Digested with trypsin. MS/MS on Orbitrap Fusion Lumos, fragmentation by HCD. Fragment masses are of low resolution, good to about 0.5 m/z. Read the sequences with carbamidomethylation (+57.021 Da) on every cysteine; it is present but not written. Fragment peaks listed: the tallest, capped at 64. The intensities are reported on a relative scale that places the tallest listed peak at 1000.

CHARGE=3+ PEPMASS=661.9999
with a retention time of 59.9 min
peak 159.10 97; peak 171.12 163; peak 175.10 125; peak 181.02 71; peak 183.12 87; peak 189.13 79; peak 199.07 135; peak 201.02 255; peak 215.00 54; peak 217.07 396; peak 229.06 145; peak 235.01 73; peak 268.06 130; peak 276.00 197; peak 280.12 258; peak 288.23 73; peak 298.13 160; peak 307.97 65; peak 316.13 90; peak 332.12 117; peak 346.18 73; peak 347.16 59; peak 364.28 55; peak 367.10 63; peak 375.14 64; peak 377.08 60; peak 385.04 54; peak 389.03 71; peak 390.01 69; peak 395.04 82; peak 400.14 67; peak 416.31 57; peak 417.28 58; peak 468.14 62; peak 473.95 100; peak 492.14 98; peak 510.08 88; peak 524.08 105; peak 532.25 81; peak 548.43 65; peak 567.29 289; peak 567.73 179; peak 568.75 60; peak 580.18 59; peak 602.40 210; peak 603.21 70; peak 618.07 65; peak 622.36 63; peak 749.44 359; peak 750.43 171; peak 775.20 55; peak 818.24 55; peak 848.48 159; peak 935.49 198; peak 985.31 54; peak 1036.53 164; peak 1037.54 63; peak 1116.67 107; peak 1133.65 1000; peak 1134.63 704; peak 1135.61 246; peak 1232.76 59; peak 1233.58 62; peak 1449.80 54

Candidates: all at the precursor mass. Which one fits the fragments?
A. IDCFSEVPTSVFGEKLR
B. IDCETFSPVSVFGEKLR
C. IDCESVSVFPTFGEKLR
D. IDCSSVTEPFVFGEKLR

A

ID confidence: firm, 99%
Annotation:
- 1133.65: y10
- 1134.63: y10 isotope
- 749.44: y6
- 567.29: y10++
- 201.02: a2
- 602.40: y5
- 935.49: y8
- 750.43: y6 isotope
- 1036.53: y9
- 848.48: y7
- 229.06: b2
- 175.10: y1
- 346.18: y9+++
- 288.23: y2
- 389.03: b3
- 603.21: y5 isotope
- 375.14: y6++
- 1037.54: y9 isotope
- 468.14: y8++
- 1232.76: y11
- 416.31: y3